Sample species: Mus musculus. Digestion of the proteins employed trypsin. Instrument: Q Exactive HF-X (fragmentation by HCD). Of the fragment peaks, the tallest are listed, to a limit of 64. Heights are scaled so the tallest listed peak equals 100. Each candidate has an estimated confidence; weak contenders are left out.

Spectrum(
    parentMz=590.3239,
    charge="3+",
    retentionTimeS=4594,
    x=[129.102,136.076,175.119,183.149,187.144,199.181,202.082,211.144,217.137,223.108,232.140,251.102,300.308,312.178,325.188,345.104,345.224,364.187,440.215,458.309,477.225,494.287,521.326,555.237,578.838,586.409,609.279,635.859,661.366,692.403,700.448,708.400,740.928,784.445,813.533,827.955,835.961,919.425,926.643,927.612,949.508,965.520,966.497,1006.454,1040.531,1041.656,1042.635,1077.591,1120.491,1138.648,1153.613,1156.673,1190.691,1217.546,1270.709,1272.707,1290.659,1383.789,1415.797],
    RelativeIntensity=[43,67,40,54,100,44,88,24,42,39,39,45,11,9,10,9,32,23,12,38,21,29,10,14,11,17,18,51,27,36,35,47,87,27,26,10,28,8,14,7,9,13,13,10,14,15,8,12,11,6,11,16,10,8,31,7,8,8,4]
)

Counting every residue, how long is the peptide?
The peptide has 16 residues.

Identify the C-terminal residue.
Arginine, symbol R.

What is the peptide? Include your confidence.
NSSPLNDDLLNKLIGR - very strong, 99%

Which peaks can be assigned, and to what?
175.119 = y1, 183.149 = internal-PL-CO, 202.082 = b2, 211.144 = internal-PL, 232.140 = y2, 325.188 = internal-PLN, 345.104 = internal-NDD, 345.224 = y3, 440.215 = internal-PLND, 458.309 = y4, 494.287 = y13^3, 521.326 = y9^2, 578.838 = y10^2, 586.409 = y5, 635.859 = y11^2, 692.403 = y12^2, 700.448 = y6, 740.928 = y13^2, 784.445 = y14^2, 813.533 = y7, 827.955 = y15^2, 1138.648 = y10-H2O, 1156.673 = y10, 1270.709 = y11, 1383.789 = y12